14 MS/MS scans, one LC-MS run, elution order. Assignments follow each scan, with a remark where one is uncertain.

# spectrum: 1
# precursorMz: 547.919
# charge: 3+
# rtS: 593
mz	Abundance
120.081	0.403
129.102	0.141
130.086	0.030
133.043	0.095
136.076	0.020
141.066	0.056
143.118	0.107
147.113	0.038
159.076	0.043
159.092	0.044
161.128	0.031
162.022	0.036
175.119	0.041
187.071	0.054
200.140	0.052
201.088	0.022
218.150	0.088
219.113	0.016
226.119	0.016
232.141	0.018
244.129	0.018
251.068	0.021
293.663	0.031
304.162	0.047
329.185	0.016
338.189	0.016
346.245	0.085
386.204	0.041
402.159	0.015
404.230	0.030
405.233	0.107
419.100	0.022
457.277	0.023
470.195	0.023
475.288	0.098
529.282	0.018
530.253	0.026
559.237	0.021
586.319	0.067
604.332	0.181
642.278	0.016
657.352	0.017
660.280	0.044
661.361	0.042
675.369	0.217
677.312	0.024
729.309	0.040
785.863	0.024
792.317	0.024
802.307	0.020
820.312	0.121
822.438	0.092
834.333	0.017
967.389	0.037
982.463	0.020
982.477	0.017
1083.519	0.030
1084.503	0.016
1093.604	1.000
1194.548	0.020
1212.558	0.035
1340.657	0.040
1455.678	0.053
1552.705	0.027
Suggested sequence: ADDKETC(cam)FAEEGK(me)K (85%)
Intensity explained: 54% | From protein: Albumin (ALB, P02768) | Taxon: Homo sapiens
Fragment annotation: 120.081 imm. F, 129.102 y1-H2O, 130.086 y1-NH3, 133.043 imm. C(cam), 147.113 y1, 159.076 a2, 187.071 b2, 200.140 int. GK(me), 201.088 int. AE, 219.113 int. FA, 244.129 int. DK, 293.663 y5-H2O(2+), 329.185 y6-H2O(2+), 338.189 y6(2+), 346.245 y3, 457.277 y4-H2O, 475.288 y4, 559.237 b5, 586.319 y5-H2O, 604.332 y5, 642.278 b6-H2O, 657.352 y6-H2O, 660.280 b6, 675.369 y6, 785.863 y13(2+), 792.317 a7, 802.307 b7-H2O, 820.312 b7, 822.438 y7, 967.389 b8, 982.463 y8, 1083.519 y9, 1194.548 y10-H2O, 1212.558 y10, 1340.657 y11, 1455.678 y12, 1552.705 y13-H2O

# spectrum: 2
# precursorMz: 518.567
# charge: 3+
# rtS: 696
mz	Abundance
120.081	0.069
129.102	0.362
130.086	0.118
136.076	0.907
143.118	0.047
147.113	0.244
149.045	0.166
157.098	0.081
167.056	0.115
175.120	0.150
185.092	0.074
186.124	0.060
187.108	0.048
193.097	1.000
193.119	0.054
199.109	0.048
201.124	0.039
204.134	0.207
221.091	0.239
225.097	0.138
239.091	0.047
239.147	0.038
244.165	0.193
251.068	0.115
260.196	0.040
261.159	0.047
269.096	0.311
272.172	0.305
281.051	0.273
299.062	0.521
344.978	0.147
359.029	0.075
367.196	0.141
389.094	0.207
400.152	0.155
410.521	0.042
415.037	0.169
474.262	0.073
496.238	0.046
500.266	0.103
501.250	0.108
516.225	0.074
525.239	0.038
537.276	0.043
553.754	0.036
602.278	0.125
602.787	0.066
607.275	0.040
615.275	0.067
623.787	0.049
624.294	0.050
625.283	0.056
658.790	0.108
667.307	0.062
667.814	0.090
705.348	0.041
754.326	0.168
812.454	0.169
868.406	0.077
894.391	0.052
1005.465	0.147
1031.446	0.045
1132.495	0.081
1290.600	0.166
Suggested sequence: GYSPTHR(cit)EEEYGK (90%)
Intensity explained: 50% | From protein: Filaggrin (FLG, P20930) | Taxon: Homo sapiens
Fragment annotation: 129.102 y1-H2O, 130.086 y1-NH3, 136.076 imm. Y, 147.113 y1, 157.098 int. SP-CO, 185.092 int. SP, 186.124 y2-H2O, 187.108 y2-NH3, 193.097 a2, 199.109 int. PT, 204.134 y2, 221.091 b2, 367.196 y3, 496.238 y4, 516.225 y8-NH3(2+), 525.239 int. THR(cit)E, 607.275 y5-H2O, 615.275 y10-NH3(2+), 623.787 y10(2+), 624.294 y10(2+) iso1, 625.283 y5, 658.790 y11-NH3(2+), 667.307 y11(2+), 667.814 y11(2+) iso1, 754.326 y6, 894.391 y7-NH3, 1031.446 y8-NH3, 1132.495 y9-NH3

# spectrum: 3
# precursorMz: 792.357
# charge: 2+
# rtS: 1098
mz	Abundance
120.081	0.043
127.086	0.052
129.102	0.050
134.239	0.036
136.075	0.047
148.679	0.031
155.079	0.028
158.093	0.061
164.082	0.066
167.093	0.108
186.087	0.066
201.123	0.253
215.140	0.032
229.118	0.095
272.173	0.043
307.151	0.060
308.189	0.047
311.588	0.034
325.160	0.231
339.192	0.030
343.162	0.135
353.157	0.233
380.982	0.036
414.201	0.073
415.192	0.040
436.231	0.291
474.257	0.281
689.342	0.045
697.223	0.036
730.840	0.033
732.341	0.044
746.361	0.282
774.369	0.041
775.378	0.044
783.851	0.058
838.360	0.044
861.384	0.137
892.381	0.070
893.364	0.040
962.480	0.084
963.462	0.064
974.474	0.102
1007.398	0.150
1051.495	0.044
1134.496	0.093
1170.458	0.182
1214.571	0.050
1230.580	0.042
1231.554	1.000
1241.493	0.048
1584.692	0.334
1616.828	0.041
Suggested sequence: ASGHPC(cam)LN(deam)GASC(cam)VPR (99%)
Intensity explained: 42% | From protein: Agrin (AGRN, O00468) | Taxon: Homo sapiens
Fragment annotation: 158.093 y1-NH3, 272.173 y2, 325.160 a4, 353.157 b4, 689.342 y6, 746.361 y7, 783.851 prec-NH3(2+), 838.360 b8, 861.384 y8, 974.474 y9, 1134.496 y10, 1231.554 y11

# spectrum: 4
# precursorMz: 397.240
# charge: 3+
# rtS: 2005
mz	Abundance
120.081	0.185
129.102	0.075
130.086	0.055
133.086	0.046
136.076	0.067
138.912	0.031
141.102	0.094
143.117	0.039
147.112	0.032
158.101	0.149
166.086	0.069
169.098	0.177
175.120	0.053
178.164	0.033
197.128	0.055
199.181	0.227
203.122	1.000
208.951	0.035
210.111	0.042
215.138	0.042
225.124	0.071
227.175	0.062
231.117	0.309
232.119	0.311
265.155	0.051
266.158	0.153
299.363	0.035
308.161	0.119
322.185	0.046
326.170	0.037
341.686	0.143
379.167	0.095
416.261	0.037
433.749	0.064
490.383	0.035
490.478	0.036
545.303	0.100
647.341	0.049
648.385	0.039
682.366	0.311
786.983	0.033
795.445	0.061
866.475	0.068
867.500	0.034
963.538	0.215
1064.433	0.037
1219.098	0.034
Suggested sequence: LLPAIHEQLR (99%)
Intensity explained: 27% | From protein: Laminin subunit alpha-5 (LAMA5, O15230) | Taxon: Homo sapiens | Termini: one end was not made by the enzyme
Fragment annotation: 175.120 y1, 199.181 a2, 227.175 b2, 322.185 int. AIH, 341.686 y5(2+), 416.261 y3, 433.749 y7(2+), 545.303 y4, 682.366 y5, 795.445 y6, 866.475 y7, 963.538 y8

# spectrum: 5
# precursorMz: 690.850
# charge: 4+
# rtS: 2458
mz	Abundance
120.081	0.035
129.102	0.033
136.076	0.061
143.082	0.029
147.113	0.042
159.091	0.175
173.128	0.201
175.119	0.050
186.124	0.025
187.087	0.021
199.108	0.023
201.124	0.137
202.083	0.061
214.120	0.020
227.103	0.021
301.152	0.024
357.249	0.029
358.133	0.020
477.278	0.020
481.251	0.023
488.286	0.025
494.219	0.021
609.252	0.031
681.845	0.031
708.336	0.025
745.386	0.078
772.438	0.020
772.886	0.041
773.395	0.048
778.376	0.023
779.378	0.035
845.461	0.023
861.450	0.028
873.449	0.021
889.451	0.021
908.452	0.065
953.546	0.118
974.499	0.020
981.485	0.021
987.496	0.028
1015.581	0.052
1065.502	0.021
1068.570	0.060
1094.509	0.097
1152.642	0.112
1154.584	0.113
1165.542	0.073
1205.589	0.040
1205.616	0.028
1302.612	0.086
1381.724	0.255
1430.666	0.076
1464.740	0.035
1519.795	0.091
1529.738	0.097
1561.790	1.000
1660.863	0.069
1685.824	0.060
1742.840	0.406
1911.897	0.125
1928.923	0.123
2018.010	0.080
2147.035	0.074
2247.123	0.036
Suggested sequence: SLLSNVEGDNAVPMQHN(deam)NRPTQPLK (85%)
Intensity explained: 41% | From protein: Carbonic anhydrase 1 (CA1, P00915) | Taxon: Homo sapiens
Fragment annotation: 129.102 y1-H2O, 147.113 y1, 173.128 a2, 201.124 b2, 301.152 int. SNV, 357.249 y3, 358.133 int. GDNA, 477.278 y8(2+), 494.219 int. PMQH, 772.886 y13-NH3(2+), 953.546 y8, 1065.502 y19-NH3(2+), 1068.570 y9, 1205.616 y10, 1464.740 y12, 1561.790 y13, 1660.863 y14, 2018.010 y18, 2147.035 y19

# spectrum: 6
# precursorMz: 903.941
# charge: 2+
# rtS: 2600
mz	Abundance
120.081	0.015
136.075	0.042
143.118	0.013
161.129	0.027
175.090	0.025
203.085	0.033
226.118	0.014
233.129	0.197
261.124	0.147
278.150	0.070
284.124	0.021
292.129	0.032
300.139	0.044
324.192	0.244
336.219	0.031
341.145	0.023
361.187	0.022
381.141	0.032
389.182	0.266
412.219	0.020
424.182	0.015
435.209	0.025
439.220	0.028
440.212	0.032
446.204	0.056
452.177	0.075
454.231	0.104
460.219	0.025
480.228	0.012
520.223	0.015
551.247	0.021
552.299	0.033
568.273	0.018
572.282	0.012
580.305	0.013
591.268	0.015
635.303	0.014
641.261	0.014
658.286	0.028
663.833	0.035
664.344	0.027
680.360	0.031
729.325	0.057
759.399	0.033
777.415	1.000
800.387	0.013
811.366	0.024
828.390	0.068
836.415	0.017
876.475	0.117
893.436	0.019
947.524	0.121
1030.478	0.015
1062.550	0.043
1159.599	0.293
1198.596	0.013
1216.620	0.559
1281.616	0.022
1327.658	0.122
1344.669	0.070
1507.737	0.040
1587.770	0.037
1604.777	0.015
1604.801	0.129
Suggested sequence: no peptide assigned

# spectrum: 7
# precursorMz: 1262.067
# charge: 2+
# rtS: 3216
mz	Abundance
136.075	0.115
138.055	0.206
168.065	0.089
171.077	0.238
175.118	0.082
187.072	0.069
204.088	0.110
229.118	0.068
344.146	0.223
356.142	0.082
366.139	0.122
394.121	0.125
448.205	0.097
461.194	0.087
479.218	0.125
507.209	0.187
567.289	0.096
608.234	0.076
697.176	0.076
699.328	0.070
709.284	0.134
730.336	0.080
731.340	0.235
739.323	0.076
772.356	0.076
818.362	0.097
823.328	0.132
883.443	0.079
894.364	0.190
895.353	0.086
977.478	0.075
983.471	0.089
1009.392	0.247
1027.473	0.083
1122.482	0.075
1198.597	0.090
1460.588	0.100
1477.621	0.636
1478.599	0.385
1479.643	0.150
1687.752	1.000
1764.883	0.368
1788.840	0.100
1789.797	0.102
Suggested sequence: LDDYLNTPLPEEIDANTC(cam)GEDK isolated at M+1 (98%)
Intensity explained: 51% | From protein: Chloride intracellular channel protein 5 (CLIC5, Q9NZA1) | Taxon: Homo sapiens
Fragment annotation: 136.075 imm. Y, 187.072 int. DA, 229.118 b2, 344.146 b3, 448.205 y4, 479.218 a4, 507.209 b4, 608.234 y5, 709.284 y6, 818.362 b7-NH3, 823.328 y7, 894.364 y8, 1009.392 y9, 1122.482 y10, 1460.588 y13-NH3, 1477.621 y13, 1687.752 y15

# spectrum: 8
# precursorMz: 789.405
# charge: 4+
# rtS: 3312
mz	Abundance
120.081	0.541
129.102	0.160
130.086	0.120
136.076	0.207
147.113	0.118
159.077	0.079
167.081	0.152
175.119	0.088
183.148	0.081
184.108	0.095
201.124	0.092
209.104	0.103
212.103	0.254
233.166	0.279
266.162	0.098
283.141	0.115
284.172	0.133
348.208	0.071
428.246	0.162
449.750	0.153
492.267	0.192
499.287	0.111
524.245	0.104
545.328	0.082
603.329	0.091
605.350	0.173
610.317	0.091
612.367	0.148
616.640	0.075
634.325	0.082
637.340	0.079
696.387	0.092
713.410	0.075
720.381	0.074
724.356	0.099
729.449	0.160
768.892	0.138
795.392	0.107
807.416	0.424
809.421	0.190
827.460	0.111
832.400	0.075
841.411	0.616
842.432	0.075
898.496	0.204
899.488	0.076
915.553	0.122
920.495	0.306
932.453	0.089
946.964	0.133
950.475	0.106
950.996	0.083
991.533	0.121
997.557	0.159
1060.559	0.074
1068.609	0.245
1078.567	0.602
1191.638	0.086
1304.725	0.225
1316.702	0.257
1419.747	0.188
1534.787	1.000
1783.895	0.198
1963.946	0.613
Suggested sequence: no reliable match

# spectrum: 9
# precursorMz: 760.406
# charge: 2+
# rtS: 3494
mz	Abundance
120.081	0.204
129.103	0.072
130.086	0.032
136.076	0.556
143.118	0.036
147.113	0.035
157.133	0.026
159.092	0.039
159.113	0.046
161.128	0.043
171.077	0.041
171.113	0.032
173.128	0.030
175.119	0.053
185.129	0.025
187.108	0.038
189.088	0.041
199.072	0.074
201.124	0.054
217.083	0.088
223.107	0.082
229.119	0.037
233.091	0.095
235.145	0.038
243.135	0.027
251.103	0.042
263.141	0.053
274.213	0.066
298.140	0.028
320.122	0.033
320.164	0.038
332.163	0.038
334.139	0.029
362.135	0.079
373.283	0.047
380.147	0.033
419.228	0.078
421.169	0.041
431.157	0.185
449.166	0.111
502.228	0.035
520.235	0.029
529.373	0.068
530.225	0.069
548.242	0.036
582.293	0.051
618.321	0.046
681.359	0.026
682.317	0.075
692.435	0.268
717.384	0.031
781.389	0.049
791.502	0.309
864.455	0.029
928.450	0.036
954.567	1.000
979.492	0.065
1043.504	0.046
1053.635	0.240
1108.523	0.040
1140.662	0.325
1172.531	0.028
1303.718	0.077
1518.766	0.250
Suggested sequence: ESYSVYVYK(ac)VLK (90%)
Intensity explained: 65%
Fragment annotation: 129.103 y1-H2O, 130.086 y1-NH3, 136.076 imm. Y, 143.118 imm. K(ac), 147.113 y1, 159.113 int. SV-CO, 187.108 int. SV, 189.088 a2, 199.072 b2-H2O, 217.083 b2, 223.107 int. SY-CO, 233.091 int. SY-H2O, 235.145 int. VY-CO, 251.103 int. SY, 263.141 int. VY, 362.135 b3-H2O, 380.147 b3, 449.166 b4-H2O, 529.373 y4, 548.242 b5-H2O, 692.435 y5, 791.502 y6, 954.567 y7, 1053.635 y8, 1140.662 y9, 1303.718 y10

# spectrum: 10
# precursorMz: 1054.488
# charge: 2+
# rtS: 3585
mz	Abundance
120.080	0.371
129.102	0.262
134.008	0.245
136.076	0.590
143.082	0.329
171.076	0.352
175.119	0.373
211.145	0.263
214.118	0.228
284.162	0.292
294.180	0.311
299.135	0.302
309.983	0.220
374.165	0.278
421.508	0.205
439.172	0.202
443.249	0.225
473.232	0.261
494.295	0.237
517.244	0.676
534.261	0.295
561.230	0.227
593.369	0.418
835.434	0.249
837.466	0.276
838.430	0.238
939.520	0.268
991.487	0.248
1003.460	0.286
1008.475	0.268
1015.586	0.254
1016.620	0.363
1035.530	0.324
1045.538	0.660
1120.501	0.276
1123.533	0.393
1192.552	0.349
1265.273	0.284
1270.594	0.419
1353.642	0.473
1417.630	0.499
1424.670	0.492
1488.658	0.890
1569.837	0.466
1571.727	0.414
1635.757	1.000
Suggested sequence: ATSNVFAM(ox)FDQSQ(deam)IQEFK (50%); or ATSNVFAM(ox)FDQSQIQ(deam)EFK (25%); or ATSNVFAM(ox)FDQ(deam)SQIQEFK (10%)
Positional isomers that this scan does not fully resolve.
Fragment annotation for the leading candidate: 120.080 imm. F, 129.102 y1-H2O, 294.180 y2, 374.165 b4, 473.232 b5, 534.261 y4-NH3, 991.487 y8-NH3, 1123.533 y9, 1270.594 y10, 1417.630 y11, 1424.670 y12-CH4SO, 1488.658 y12, 1571.727 y13-CH4SO, 1635.757 y13

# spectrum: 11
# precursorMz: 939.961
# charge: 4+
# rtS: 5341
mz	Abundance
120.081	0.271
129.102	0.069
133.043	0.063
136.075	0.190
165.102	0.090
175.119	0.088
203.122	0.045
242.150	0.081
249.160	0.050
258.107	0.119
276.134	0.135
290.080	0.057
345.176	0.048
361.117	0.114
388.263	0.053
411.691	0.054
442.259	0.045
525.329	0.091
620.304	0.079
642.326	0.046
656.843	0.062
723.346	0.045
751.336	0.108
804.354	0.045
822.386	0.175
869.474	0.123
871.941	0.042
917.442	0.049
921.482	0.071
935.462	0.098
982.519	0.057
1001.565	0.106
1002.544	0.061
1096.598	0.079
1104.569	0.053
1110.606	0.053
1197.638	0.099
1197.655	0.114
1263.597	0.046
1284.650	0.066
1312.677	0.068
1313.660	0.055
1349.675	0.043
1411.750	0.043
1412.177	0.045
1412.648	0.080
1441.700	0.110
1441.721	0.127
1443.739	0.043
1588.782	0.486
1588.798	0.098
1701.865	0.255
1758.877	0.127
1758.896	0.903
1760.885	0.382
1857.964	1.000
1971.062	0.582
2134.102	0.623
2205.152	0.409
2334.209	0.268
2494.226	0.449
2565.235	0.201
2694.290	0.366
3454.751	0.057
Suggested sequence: FQSSAVMALQEAC(cam)EAYLVGLFEDTNLC(cam)AIHAK(me)R (85%)
Intensity explained: 75% | From protein: Histone H3.1 (H3C1, P68431) | Taxon: Homo sapiens
Fragment annotation: 120.081 imm. F, 133.043 imm. C(cam), 136.075 imm. Y, 175.119 y1, 242.150 int. LQ, 258.107 int. QE, 276.134 b2, 290.080 int. C(cam)E, 345.176 int. SSAV, 361.117 int. EAC(cam), 388.263 y3, 525.329 y4, 620.304 b6, 656.843 y11(2+), 723.346 a7, 751.336 b7, 822.386 b8, 869.474 y7, 917.442 b9-H2O, 935.462 b9, 1096.598 y9, 1197.655 y10, 1263.597 b12, 1312.677 y11, 1441.721 y12, 1588.798 y13, 1701.865 y14, 1758.896 y15, 1857.964 y16, 1971.062 y17, 2134.102 y18, 2205.152 y19, 2334.209 y20, 2494.226 y21, 2565.235 y22, 2694.290 y23

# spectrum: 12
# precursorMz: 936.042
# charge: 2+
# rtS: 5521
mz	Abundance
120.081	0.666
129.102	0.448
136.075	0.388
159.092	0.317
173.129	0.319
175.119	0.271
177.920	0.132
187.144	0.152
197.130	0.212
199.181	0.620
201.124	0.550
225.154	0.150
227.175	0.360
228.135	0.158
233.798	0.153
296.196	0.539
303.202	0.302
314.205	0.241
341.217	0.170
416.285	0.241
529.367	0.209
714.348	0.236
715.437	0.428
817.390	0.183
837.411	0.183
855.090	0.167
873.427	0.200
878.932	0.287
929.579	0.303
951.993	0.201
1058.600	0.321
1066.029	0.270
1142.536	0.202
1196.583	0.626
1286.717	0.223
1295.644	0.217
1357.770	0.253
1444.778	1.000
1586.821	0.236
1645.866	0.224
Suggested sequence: ILSISADIETIGEILK(fo)K (85%)
Intensity explained: 51% | From protein: Heterogeneous nuclear ribonucleoprotein K (HNRNPK, P61978) | Taxon: Homo sapiens
Fragment annotation: 129.102 y1-H2O, 173.129 int. LS-CO, 199.181 a2, 201.124 int. LS, 227.175 b2, 296.196 b3-H2O, 303.202 y2, 314.205 b3, 416.285 y3, 529.367 y4, 715.437 y6, 929.579 y8, 1058.600 y9, 1286.717 y11, 1357.770 y12, 1444.778 y13

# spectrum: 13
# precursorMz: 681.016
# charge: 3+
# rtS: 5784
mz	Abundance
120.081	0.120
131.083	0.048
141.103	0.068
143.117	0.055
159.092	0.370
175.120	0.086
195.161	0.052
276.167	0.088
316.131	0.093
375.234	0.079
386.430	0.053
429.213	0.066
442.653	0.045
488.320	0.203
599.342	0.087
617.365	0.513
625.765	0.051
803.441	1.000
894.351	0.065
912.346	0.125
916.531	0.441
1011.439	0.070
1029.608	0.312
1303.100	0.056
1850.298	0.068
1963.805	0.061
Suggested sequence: SADM(ox)WSFAVLLWELVTR isolated at M+1 (95%)
Intensity explained: 88% | From protein: Scaffold protein ILK (ILK, Q13418) | Taxon: Homo sapiens
Fragment annotation: 120.081 imm. F, 131.083 a2, 159.092 imm. W, 175.120 y1, 276.167 y2, 316.131 int. WE, 375.234 y3, 429.213 int. LWE, 488.320 y4, 599.342 y5-H2O, 617.365 y5, 803.441 y6, 894.351 b8-H2O, 912.346 b8, 916.531 y7, 1011.439 b9, 1029.608 y8

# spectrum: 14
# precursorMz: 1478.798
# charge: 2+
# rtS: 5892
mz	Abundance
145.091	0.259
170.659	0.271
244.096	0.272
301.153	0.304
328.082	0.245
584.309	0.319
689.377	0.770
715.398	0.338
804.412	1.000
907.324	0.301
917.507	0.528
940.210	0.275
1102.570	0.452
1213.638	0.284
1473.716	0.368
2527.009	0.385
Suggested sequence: NSVTSLLSIINDLLEQLGQLDTVDLNK isolated at M+1 (60%)
Fragment annotation: 301.153 b3, 584.309 b6-H2O, 689.377 y6, 715.398 b7, 804.412 y7, 917.507 y8, 1102.570 y10

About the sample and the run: The sample analysed here came from Homo sapiens. The sample: material: laser-microdissected glomeruli (FFPE kidney biopsy). Digestion was done with trypsin.